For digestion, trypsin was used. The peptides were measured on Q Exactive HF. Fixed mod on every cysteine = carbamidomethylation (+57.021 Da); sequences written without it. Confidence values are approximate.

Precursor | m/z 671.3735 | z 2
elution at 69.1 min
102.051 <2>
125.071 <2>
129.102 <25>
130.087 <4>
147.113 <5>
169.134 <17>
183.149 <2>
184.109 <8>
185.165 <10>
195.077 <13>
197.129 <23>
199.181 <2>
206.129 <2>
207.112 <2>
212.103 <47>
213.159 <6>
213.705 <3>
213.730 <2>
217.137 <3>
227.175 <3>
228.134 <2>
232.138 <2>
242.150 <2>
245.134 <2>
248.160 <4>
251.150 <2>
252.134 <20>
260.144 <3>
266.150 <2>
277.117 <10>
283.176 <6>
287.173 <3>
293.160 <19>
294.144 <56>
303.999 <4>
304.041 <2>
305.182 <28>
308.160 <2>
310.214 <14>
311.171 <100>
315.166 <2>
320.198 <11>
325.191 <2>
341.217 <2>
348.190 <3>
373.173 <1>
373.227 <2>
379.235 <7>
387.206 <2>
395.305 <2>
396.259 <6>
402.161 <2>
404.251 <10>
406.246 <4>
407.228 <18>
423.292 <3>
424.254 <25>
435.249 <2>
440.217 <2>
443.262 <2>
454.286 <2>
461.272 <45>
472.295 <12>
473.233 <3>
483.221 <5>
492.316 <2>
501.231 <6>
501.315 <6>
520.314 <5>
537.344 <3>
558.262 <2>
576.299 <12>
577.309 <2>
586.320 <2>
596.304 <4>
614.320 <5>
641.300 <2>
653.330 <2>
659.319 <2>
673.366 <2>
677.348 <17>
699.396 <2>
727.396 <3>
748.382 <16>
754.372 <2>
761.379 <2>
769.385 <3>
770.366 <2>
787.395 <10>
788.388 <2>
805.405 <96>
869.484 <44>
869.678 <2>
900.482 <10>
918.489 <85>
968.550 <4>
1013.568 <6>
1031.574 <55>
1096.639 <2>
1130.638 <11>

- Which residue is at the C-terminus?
  Lysine, written K.

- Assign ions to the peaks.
  147.11 is y1 | 248.16 is y2 | 305.18 is y3 | 404.25 is y4 | 461.27 is y5 | 576.30 is y6 | 677.35 is y7 | 748.38 is y8 | 805.41 is y9 | 918.49 is y10 | 1031.57 is y11 | 1130.64 is y12 | 212.10 is b2 | 311.17 is b3 | 424.25 is b4 | 537.34 is b5 | 129.10 is y1-H2O | 130.09 is y1-NH3 | 287.17 is y3-H2O | 443.26 is y5-H2O | 787.40 is y9-H2O | 900.48 is y10-H2O | 1013.57 is y11-H2O | 195.08 is b2-NH3 | 293.16 is b3-H2O | 294.14 is b3-NH3 | 406.25 is b4-H2O | 407.23 is b4-NH3 | 520.31 is b5-NH3 | 184.11 is a2 | 283.18 is a3 | 396.26 is a4 | 169.13 is internal PV-CO | 185.17 is internal VI-CO | 197.13 is internal PV | 199.18 is internal IL-CO | 213.16 is internal VI | 227.18 is internal IL | 242.15 is internal LGA | 310.21 is internal PVI | 315.17 is internal GVGT | 373.17 is internal TDGV

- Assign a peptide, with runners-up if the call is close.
  NPVILGATDGVGTK
Assignment confidence: 99%

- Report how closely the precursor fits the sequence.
  Expected m/z 671.3723; deviation +1.8 ppm.